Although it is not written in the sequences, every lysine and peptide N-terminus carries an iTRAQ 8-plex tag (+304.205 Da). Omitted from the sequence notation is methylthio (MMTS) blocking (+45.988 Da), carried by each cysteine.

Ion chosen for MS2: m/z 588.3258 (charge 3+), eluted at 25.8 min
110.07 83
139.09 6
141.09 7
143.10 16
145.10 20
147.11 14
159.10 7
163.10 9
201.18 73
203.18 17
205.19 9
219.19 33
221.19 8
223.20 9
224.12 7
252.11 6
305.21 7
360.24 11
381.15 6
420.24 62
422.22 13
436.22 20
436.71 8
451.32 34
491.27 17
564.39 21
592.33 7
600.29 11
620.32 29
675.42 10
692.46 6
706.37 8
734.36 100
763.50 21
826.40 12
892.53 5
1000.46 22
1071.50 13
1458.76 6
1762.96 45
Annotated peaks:
y1+ +K 451.32
y2+ +L 564.39
y3+ +Q 692.46
y4+ +A 763.50
y5+ +E 892.53
b1+ +D 420.24
b2+ +A 491.27
b3+ +E 620.32
b4+ +N 734.36
b5++ +H 436.22
b6+ +E 1000.46
b7+ +A 1071.50
b8++ +Q 600.29
y3-NH3+ 675.42
a3+ 592.33
a4+ 706.37
precursor+ 1762.96
internal ENH 381.15
Imm-H 110.07
tag ion 305.21
Top candidate: DAENHEAQLK 99%
Molecular formula: C61[13C]14H123N21[15N]2O25
Precursor error: +4.8 ppm
Intensity explained: 65%
Backbone bonds with an ion: 9 of 9
Precursor neutral mass: 1761.956 Da
Stretches of unproven order: none

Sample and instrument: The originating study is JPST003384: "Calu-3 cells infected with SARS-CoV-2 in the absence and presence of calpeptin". Organism: Homo sapiens. The sample: strain: Calu-3; material: cells. Protein cleavage by trypsin. Acquisition instrument: TripleTOF 5600.